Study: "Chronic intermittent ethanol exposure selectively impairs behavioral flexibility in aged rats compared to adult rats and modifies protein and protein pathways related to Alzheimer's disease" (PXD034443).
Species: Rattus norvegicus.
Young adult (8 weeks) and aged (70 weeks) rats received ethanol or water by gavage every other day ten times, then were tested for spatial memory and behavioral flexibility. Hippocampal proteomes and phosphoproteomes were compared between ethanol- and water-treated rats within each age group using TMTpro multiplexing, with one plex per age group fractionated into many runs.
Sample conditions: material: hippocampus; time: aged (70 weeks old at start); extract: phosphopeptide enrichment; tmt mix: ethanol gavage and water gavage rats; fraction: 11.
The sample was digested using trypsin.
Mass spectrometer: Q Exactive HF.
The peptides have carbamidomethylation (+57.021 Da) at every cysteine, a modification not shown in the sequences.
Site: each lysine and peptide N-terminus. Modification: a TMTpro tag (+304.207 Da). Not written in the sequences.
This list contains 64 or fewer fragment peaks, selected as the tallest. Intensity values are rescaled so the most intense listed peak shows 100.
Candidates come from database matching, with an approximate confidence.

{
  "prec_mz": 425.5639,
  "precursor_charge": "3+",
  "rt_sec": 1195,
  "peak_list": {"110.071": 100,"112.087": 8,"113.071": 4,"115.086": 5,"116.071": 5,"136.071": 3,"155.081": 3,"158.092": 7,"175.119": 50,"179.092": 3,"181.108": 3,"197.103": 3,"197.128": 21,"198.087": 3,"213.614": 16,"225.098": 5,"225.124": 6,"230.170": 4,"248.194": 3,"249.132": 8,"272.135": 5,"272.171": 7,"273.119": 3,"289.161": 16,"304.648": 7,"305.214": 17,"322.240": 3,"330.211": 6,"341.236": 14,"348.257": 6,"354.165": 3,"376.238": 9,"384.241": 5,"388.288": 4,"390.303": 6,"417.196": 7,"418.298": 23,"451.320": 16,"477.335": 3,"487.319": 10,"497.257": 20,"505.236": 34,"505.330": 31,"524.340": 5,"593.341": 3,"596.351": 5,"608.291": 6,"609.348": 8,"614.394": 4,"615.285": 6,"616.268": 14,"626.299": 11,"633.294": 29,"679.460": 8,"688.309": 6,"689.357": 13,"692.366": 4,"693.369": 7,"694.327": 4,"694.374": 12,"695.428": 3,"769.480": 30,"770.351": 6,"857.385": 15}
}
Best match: ISHQSQDR
Confidence in the match: confident
Modified residues: only the fixed ones
Chemical formula: C46[13C]7H88N16[15N]2O18
Theoretical neutral mass: 1273.6700 Da
Bonds covered: 5 of 7
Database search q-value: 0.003
Protein match: 14 kDa phosphohistidine phosphatase (Phpt1, A6JT83)
Residues: 78-85
Species: Rattus norvegicus
Precursor neutral mass: 1273.670 Da
Order not fixed by the main ion series: S5-D7
Annotation:
110.071 → Imm-H
175.119 → y1
505.236 → y4
505.330 → b2
633.294 → y5
418.298 → b1
305.214 → tag ion
857.385 → y7
616.268 → y5-NH3
487.319 → b2-H2O
112.087 → Imm-R-NH3
158.092 → y1-NH3
615.285 → y5-H2O
770.351 → y6
390.303 → a1
225.098 → SH internal
272.135 → y2-H2O
614.394 → a3
273.119 → y2-NH3
197.103 → SH-CO internal
477.335 → a2